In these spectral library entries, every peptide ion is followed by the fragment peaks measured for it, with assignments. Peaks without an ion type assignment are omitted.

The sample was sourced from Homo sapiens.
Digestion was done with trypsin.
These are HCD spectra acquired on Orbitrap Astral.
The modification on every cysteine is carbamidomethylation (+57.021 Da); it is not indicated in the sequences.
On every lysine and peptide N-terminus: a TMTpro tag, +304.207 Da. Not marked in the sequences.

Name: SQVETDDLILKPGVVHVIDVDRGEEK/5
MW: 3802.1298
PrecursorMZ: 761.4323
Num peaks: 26
110.071 25 immonium H
254.149 27 internal PGV
305.213 44 cleaved tag
332.109 42 internal TDD
374.713 30 y4-H2O++
392.247 21 b1
451.319 49 y1
461.766 31 y5++
520.305 64 b2
546.392 51 internal LK
568.816 27 y7++
619.372 77 b3
659.479 18 internal ILK
682.869 52 y9++
732.404 36 y10++
748.420 70 b4
795.792 21 y16+++
796.130 43 y16+++ iso1
849.465 19 b5
871.189 19 y18+++
926.041 40 b11++
926.536 56 b11++ iso1
977.040 68 y15++
977.536 100 y15++ iso1
1079.516 60 b7
1192.605 31 b8
Posterior probability: 0.99